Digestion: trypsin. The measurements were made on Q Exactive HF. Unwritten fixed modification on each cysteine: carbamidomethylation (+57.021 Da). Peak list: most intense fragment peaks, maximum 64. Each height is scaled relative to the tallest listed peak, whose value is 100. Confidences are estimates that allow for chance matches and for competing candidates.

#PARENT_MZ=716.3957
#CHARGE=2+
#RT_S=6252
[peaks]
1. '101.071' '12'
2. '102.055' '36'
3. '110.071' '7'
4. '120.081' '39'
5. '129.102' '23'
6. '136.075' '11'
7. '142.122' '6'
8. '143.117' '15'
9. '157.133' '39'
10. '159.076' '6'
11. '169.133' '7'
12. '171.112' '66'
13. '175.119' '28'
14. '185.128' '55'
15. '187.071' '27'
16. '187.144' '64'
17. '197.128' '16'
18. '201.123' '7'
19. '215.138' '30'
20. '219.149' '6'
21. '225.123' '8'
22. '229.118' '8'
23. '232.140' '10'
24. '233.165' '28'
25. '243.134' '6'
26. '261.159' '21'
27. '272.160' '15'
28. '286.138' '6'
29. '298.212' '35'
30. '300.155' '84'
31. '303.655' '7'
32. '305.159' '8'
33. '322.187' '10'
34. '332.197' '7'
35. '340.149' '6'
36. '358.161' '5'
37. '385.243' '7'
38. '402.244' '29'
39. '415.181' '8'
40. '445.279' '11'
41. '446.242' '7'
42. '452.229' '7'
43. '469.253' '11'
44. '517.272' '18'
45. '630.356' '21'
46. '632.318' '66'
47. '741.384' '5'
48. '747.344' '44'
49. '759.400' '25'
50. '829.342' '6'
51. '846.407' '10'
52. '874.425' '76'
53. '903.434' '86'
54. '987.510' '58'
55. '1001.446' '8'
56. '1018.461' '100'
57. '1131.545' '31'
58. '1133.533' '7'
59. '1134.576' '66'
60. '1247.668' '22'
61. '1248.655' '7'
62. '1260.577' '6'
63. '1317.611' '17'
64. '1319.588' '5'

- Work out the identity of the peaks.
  {"y1": 175.119, "y2": 232.140, "y4": 402.244, "y5": 517.272, "y6": 630.356, "y7": 759.400, "y8": 874.425, "y9": 987.510, "y10": 1134.576, "y11": 1247.668, "b2": 185.128, "b3": 298.212, "b4": 445.279, "y7-18": 741.384, "a2": 157.133, "DAV internal": 286.138, "IDE-18 internal": 340.149, "IDE internal": 358.161, "imm(E)": 102.055, "imm(F)": 120.081}

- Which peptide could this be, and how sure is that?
  AIIFIDEIDAVGR, secure
Apparently also in the isolation window: LGEIDGVDYFFR (2+), giving b2 171.112, b3 300.155, y2 322.187, y3 469.253, y4 632.318, y5 747.344, y6 846.407, y7 903.434, y8 1018.461, y9 1131.545, y11 1317.611